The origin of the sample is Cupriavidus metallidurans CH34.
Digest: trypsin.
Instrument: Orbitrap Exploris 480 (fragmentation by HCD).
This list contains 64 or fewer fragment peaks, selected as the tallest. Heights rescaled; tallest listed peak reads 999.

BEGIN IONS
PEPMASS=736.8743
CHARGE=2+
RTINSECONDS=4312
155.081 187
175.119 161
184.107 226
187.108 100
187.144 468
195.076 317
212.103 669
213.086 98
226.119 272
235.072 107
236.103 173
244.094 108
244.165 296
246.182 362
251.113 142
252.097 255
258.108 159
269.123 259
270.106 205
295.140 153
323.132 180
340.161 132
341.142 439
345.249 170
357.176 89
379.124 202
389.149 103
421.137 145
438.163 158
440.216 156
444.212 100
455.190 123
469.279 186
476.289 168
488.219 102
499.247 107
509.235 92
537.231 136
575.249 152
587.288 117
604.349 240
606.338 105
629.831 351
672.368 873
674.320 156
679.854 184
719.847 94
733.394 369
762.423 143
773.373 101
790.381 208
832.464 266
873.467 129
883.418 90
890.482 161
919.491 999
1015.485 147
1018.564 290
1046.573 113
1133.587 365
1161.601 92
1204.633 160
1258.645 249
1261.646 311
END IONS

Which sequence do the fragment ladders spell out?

The precursor, m/z 736.8743 with charge state 2+, has neutral mass 1471.734 Da.

y series, read from the C-terminus, starting from water plus a proton (19.018):
y2 246.182: +227.164 = a gap that could be K + V
y3 345.249: +99.067 = V
y4 476.289: +131.040 = M
y5 604.349: +128.060 = Q
y6 733.394: +129.045 = E
y7 832.464: +99.070 = V
y8 919.491: +87.027 = S
y9 1018.564: +99.073 = V
y10 1133.587: +115.023 = D
y11 1204.633: +71.046 = A
y12 1261.646: +57.013 = G
How far from the last y ion to MH+? 211.10 = a gap that could be N + P

From a start of one proton (1.007), the b ions read from the N-terminal end:
b2 212.103: +211.096 = a gap that could be N + P
b3 269.123: +57.020 = G
b4 340.161: +71.038 = A
b5 455.190: +115.029 = D

These singly charged ions give only part of the sequence: [211.096 Da]GADVSVEQMV[227.164 Da].

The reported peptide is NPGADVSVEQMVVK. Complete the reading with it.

NP accounts for the 211.096 gap (calc. 211.096).
VK accounts for the 227.164 gap (calc. 227.163).
Calculated mass 1471.734 Da; observed 1471.734 Da.

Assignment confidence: confident, 99%
Assignments: 246.18 is y2; 345.25 is y3; 476.29 is y4; 604.35 is y5; 733.39 is y6; 832.46 is y7; 919.49 is y8; 1018.56 is y9; 1133.59 is y10; 1204.63 is y11; 1261.65 is y12; 679.85 is y13++; 212.10 is b2; 269.12 is b3; 340.16 is b4; 455.19 is b5; 195.08 is b2-NH3; 251.11 is b3-H2O; 252.10 is b3-NH3; 323.13 is b4-NH3; 438.16 is b5-NH3; 537.23 is b6-NH3; 184.11 is a2; 155.08 is PG internal; 187.11 is VS internal; 226.12 is PGA internal; 244.09 is GAD internal; 258.11 is EQ internal; 357.18 is VEQ internal; 389.15 is EQM internal; 440.22 is PGADV internal; 444.21 is SVEQ internal; 488.22 is VEQM internal